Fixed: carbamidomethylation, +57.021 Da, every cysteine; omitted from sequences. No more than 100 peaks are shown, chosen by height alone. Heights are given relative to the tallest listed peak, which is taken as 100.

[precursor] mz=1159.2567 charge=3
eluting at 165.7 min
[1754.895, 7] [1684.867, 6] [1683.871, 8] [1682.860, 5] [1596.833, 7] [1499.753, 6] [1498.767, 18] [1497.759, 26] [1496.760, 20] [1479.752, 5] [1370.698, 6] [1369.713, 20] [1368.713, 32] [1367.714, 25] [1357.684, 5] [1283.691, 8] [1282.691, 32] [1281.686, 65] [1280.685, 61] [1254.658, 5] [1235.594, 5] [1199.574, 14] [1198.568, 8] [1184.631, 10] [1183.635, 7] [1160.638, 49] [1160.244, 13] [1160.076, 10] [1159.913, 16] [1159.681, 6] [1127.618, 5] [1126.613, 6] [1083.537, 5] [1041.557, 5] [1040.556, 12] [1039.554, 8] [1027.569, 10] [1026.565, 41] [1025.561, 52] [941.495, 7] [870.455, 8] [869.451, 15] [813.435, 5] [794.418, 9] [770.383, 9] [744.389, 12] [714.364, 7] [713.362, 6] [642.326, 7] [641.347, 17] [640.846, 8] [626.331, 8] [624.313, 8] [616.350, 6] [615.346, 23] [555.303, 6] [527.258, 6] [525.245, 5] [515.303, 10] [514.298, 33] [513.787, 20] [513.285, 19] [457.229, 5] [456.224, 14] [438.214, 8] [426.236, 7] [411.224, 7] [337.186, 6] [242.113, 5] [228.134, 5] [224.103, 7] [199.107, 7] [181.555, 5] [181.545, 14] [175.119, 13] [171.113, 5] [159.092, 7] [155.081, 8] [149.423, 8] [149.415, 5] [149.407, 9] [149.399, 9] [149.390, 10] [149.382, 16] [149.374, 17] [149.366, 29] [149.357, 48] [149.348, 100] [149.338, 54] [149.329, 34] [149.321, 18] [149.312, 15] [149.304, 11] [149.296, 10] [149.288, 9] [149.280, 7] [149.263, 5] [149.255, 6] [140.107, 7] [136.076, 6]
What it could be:
* AVPTWASVQVVDDPGSLASVESPGTPK[+56.0262]ETPIER | 90%
PTMs: propionylation on K27 | Calculated monoisotopic mass: 3474.7518 Da | Matched intensity: 47% | Bonds covered: 15 of 32 | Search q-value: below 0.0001 | From protein: Mitotic interactor and substrate of PLK1 (MISP, Q8IVT2) | Organism: Homo sapiens | Precursor neutral mass: 3474.748 Da
Peak identities:
1281.69: y11+ isotope
1280.69: y11+
1025.56: y8+
1026.57: y8+ isotope
514.30: y4+
1368.71: y12+ isotope
1282.69: y11+ 2nd isotope
1497.76: y13+ isotope
1367.71: y12+
615.35: y5+
513.79: y8++ isotope
1369.71: y12+ 2nd isotope
1496.76: y13+
513.29: y8++
1498.77: y13+ 2nd isotope
456.22: int PTWA
175.12: y1+
744.39: y6+
1027.57: y8+ 2nd isotope
515.30: y4+ isotope
794.42: b8-H2O+
1683.87: y15+ isotope
626.33: b6+
1283.69: y11+ 3rd isotope
640.85: y11++
1039.55: b10+
224.10: int PGS-H2O
411.22: int PK[+56.0262]E
642.33: int PTWASV
159.09: immonium W
1183.64: y10+
426.24: int PGSLA
1684.87: y15+ 2nd isotope
1126.61: y9+
713.36: b7+
616.35: y5+ isotope
171.11: b2+
457.23: int PTWA isotope
1127.62: y9+ isotope
1357.68: b27-H2O++
242.11: int PGS
1682.86: y15+

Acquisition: Species listed for the study: Escherichia coli and Homo sapiens. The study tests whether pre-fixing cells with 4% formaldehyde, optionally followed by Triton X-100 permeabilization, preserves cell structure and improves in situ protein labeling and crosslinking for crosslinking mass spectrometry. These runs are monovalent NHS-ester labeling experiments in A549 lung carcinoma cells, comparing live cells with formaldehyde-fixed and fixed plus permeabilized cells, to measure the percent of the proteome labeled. Sample details: strain: A549; material: cells; treatment: 4% formaldehyde fixation; dose: 1 mM labeling reagent; time: 30 min labeling; medium: Ham's F-12K with 10% FBS. Peptides were generated by digestion with trypsin. Instrument and fragmentation method: Orbitrap Eclipse, HCD.